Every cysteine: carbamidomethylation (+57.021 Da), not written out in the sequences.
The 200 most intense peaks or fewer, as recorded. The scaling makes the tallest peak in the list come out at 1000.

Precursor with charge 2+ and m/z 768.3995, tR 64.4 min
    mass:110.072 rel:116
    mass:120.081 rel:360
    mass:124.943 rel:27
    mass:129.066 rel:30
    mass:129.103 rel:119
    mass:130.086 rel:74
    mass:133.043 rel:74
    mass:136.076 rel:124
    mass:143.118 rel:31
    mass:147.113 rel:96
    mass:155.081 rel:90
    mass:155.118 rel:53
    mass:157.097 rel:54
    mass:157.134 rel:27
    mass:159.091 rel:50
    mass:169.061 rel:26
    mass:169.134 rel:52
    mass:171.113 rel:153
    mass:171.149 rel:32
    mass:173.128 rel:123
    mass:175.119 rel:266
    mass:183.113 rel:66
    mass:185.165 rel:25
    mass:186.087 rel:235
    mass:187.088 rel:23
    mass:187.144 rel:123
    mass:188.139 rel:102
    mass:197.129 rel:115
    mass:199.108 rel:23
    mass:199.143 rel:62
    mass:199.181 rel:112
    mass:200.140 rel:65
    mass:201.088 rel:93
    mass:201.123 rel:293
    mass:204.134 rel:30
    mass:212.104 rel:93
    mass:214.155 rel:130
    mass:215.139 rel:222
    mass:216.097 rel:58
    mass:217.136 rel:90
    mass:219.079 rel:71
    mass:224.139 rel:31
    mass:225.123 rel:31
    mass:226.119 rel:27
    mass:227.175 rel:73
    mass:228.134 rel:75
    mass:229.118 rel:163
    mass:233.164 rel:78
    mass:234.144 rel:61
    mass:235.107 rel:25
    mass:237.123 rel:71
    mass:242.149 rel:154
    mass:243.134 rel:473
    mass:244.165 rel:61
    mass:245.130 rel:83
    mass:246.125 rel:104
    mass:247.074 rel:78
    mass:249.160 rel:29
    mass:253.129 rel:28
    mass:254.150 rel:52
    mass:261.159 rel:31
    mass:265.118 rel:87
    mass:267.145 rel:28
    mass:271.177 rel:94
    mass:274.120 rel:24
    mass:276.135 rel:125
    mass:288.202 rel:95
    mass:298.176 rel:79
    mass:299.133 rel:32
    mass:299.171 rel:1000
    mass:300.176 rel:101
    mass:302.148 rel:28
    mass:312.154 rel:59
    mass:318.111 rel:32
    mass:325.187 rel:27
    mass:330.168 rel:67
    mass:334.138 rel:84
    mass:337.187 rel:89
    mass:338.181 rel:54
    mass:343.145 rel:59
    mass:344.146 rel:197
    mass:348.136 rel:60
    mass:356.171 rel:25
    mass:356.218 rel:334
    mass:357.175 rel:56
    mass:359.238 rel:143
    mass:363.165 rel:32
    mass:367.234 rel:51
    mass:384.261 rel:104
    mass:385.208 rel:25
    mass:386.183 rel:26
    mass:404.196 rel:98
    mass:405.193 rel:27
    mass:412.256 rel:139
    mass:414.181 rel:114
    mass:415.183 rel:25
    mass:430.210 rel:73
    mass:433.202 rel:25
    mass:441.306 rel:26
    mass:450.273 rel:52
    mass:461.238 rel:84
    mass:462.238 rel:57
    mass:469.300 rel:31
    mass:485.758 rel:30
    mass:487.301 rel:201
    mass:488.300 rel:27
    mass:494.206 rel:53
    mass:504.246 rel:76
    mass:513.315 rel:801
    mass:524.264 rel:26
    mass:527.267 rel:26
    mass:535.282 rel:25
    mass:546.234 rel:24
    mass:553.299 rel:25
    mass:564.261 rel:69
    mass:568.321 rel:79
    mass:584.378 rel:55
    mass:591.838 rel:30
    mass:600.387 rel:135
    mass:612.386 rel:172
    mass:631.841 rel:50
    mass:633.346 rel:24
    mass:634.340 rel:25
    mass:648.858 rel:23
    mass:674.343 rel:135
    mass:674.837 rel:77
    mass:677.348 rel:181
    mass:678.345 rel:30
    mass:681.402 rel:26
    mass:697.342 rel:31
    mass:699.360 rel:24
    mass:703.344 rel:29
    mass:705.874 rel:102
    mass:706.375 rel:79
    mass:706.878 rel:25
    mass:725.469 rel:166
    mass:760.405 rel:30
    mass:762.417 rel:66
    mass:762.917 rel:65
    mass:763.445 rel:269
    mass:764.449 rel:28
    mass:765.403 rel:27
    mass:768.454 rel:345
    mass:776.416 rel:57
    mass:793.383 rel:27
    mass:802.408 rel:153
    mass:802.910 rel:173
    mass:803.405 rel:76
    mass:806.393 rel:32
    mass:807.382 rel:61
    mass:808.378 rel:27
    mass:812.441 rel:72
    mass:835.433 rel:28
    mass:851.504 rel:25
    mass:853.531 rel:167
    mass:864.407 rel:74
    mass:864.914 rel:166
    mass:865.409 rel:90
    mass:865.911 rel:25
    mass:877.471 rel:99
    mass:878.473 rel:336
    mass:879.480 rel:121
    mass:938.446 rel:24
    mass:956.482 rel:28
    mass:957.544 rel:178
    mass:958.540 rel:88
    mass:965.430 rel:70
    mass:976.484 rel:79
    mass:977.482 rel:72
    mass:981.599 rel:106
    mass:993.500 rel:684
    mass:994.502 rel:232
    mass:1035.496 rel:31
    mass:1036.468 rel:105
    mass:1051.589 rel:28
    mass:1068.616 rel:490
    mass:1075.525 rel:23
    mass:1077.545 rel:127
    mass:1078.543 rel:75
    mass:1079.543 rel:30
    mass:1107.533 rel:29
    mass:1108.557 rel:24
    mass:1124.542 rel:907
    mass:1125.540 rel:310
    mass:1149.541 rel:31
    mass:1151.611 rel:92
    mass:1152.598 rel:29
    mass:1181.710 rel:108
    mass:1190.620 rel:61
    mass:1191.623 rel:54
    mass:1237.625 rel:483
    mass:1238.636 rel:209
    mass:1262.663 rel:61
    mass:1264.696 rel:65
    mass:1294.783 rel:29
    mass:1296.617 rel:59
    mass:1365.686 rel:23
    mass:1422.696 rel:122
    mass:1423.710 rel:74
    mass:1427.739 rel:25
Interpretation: IGQLMDDYIQALR
How sure: 0.99
Other candidates: none close
Mods: none; Molecular formula: C67H110N18O21S; Error: +2.0 ppm; Intensity explained: 32%; Bonds covered: 12 of 12; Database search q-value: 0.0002; Protein match: Amyloid-beta-like protein (PSYICH_LOCUS4709, A0A9P0CPX9); Location: 516-528; Organism: Psylliodes chrysocephalus
Explained peaks: b3 = 299.17, y9 = 1124.54, y8 = 993.50, y10 = 1237.63, y7 = 878.47, y9 isotope = 1125.54, y6 = 763.45, y1 = 175.12, y8 isotope = 994.50, y10 isotope = 1238.64, y4 = 487.30, b2 = 171.11, y3 = 359.24, b4 = 412.26, y11-18^2 = 674.34, y5 = 600.39, Y immonium = 136.08, y12 = 1422.70, y7 isotope = 879.48, a4 = 384.26, b3 isotope = 300.18, y2 = 288.20, a3 = 271.18, y12 isotope = 1423.71, internal-GQLM = 430.21, a2 = 143.12, y12-17^2 = 703.34, y6 isotope = 764.45, y4 isotope = 488.30, y11 = 1365.69

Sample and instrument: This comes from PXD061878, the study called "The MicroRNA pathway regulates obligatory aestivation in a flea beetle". Origin (species): Psylliodes chrysocephalus. Experimental condition: material: whole body, adult females (pool of 4). Protease used: trypsin. Fragment spectra were generated by HCD and measured on Q Exactive.